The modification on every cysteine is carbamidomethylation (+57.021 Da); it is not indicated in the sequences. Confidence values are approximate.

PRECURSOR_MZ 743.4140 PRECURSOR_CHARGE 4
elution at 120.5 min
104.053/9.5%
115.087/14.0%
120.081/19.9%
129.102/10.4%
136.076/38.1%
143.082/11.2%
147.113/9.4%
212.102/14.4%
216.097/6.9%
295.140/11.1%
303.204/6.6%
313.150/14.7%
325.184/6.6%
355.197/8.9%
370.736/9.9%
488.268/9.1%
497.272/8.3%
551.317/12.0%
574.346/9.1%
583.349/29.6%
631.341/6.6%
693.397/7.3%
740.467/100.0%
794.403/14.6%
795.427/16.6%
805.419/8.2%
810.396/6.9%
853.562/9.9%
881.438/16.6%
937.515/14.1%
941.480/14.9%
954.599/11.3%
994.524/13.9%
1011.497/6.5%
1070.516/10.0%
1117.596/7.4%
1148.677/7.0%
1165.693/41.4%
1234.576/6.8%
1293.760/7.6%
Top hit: AAPEKPVPFPTIVGAAMGAPNTLPQVLGVK
P(correct): 0.90
PTMs: none | Formula: C137H224N34O37S | Theoretical neutral mass: 2969.6412 Da | Precursor mass error: -4.8 ppm | Share of listed intensity explained: 70% | Backbone bonds with an ion: 11 of 29 | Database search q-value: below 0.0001 | Residues whose order the peaks leave open: P3-K5, P6-V7, P8-F9, P10-M17, G18-A19, P20-N21, P24-L27, G28-V29
Annotation: {"740.467": "y7", "1165.693": "y11", "583.349": "y11²⁺", "120.081": "Imm-F", "313.150": "internal-PNT", "212.102": "internal-PN", "937.515": "b9", "115.087": "a2", "551.317": "internal-PEKPV", "954.599": "y9", "143.082": "b2", "295.140": "internal-PNT-H2O", "129.102": "y1-H2O", "370.736": "y7²⁺", "853.562": "y8", "104.053": "Imm-M", "147.113": "y1", "574.346": "y11-H2O²⁺", "355.197": "internal-PEK", "497.272": "b5", "1293.760": "y13", "1117.596": "b11-H2O", "693.397": "b7", "1148.677": "y11-NH3", "216.097": "internal-NT", "303.204": "y3"}

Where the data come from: The protein sample was treated with trypsin for digestion. MS/MS on Orbitrap Exploris 480, fragmentation by HCD.